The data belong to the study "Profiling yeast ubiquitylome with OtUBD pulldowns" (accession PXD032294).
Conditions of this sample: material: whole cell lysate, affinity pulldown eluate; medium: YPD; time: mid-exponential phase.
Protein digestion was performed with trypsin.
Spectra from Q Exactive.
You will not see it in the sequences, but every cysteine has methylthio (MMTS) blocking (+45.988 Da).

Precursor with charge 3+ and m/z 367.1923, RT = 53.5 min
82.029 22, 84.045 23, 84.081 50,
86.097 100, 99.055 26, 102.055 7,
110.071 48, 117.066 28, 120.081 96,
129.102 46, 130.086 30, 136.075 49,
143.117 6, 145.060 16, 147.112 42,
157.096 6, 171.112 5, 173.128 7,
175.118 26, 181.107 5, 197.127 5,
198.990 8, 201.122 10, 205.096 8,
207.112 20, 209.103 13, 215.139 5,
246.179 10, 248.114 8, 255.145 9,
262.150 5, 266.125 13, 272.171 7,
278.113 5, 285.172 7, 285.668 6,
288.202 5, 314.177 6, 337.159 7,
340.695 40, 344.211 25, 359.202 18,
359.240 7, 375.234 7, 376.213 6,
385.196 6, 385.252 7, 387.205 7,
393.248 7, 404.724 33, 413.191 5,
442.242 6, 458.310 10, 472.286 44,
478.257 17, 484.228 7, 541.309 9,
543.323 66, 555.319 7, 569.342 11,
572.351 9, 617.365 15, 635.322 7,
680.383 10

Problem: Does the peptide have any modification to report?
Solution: Modifications to report: none.

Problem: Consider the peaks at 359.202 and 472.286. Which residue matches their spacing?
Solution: Observed difference: 113.084. Matching residue: leucine or isoleucine (L/I). Residue mass: 113.084.

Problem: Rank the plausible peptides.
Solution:
#1 GSFGAHALSPR | almost certain

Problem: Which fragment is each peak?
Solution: 86.10 (immonium L/I) | 110.07 (immonium H) | 117.07 (a2) | 120.08 (immonium F) | 145.06 (b2) | 173.13 (LS-CO internal) | 175.12 (y1) | 181.11 (AH-CO internal) | 201.12 (LS internal) | 205.10 (FG internal) | 209.10 (AH internal) | 255.15 (y2-NH3) | 266.13 (GAH internal) | 272.17 (y2) | 337.16 (GAHA internal) | 340.70 (y6++) | 359.20 (y3) | 376.21 (y7++) | 404.72 (y8++) | 413.19 (FGAH internal) | 472.29 (y4) | 478.26 (y9++) | 543.32 (y5) | 680.38 (y6)

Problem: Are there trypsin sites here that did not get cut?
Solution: Missed sites: 0.

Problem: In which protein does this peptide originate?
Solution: DNA replication licensing factor MCM3 (MCM3, P24279), residues 159 to 169.